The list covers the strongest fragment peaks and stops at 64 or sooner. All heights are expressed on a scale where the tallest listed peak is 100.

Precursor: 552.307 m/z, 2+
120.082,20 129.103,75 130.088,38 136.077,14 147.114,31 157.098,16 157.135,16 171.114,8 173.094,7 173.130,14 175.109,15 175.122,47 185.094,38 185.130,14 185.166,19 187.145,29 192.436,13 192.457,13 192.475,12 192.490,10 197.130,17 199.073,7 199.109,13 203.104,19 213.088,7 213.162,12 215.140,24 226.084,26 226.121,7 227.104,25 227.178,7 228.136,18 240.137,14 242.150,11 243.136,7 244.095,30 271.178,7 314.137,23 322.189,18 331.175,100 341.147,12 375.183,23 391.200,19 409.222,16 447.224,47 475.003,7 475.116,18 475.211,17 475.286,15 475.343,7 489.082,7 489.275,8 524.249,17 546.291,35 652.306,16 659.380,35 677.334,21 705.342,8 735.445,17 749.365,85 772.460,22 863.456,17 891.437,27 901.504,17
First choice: TTEILVANDK
Match confidence: 0.99
Next best: none found
Formula: C47H82N12O18; Calculated monoisotopic mass: 1102.5870 Da; Cleavages seen: 6 of 9; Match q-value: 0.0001; From protein: PAS domain-containing serine/threonine-protein kinase (PASK, Q96RG2); Location: 141-150; Species: Homo sapiens; Measured neutral mass: 1102.599 Da; Order taken from the database: A7-D9
Peak assignments:
120.082,20 [?] 129.103,75 [y1-H2O] 130.088,38 [y1-NH3] 136.077,14 [?] 147.114,31 [y1] 157.098,16 [?] 157.135,16 [?] 171.114,8 [?] 173.094,7 [?] 173.130,14 [?] 175.109,15 [a2] 175.122,47 [?] 185.094,38 [b2-H2O] 185.130,14 [?] 185.166,19 [?] 187.145,29 [?] 192.436,13 [?] 192.457,13 [?] 192.475,12 [?] 192.490,10 [?] 197.130,17 [?] 199.073,7 [?] 199.109,13 [?] 203.104,19 [b2] 213.088,7 [?] 213.162,12 [?] 215.140,24 [?] 226.084,26 [?] 226.121,7 [?] 227.104,25 [?] 227.178,7 [?] 228.136,18 [?] 240.137,14 [?] 242.150,11 [?] 243.136,7 [?] 244.095,30 [?] 271.178,7 [?] 314.137,23 [b3-H2O] 322.189,18 [?] 331.175,100 [?] 341.147,12 [?] 375.183,23 [?] 391.200,19 [?] 409.222,16 [?] 447.224,47 [y4] 475.003,7 [?] 475.116,18 [?] 475.211,17 [?] 475.286,15 [?] 475.343,7 [?] 489.082,7 [?] 489.275,8 [?] 524.249,17 [?] 546.291,35 [y5] 652.306,16 [?] 659.380,35 [y6] 677.334,21 [?] 705.342,8 [?] 735.445,17 [?] 749.365,85 [?] 772.460,22 [y7] 863.456,17 [?] 891.437,27 [?] 901.504,17 [y8]

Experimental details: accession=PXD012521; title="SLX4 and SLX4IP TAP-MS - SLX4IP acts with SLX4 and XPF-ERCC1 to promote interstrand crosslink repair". The sample comes from Homo sapiens. Recorded for this sample: strain: HEK293T; material: cells; genotype: stable expression of C-terminal SFB-tagged SLX4IP; treatment: untreated; extract: tandem affinity purification (streptavidin and S-protein beads). Protein cleavage by trypsin. Acquired on Q Exactive with HCD.